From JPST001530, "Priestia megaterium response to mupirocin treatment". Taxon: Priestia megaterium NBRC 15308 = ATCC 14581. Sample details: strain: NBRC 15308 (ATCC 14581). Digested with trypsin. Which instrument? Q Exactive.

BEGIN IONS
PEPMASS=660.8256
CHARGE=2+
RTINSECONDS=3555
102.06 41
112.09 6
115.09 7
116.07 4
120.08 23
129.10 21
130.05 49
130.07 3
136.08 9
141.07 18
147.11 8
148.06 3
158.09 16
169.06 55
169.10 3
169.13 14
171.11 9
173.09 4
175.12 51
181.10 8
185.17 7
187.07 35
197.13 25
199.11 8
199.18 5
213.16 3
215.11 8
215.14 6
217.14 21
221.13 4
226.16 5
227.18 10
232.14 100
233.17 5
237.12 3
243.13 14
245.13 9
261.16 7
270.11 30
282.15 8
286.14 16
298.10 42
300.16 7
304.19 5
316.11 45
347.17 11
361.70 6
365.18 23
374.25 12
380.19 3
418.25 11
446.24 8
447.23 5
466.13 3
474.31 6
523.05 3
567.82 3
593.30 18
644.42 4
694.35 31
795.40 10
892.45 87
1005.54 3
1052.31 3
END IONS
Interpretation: EGELPTTFVDGR (high)
Mass error: +0.7 ppm
Explained intensity: 64%
Cleavages seen: 10 of 11
Source protein: 7-cyano-7-deazaguanine synthase (queC, A0A0B6AEH0)
Taxon: Priestia megaterium
Order not shown by the fragments: E1-G2
Assigned peaks:
102.06	a1
112.09	immonium R-NH3
120.08	immonium F
158.09	y1-NH3
169.06	b2-H2O
171.11	int. PT-CO
175.12	y1
181.10	int. PT-H2O
187.07	b2
199.11	int. PT
215.11	y2-NH3
215.14	int. EL-CO
232.14	y2
243.13	int. EL
282.15	int. GEL-H2O
298.10	b3-H2O
300.16	int. GEL
316.11	b3
347.17	y3
446.24	y4
447.23	int. PTTF
593.30	y5
694.35	y6
795.40	y7
892.45	y8
1005.54	y9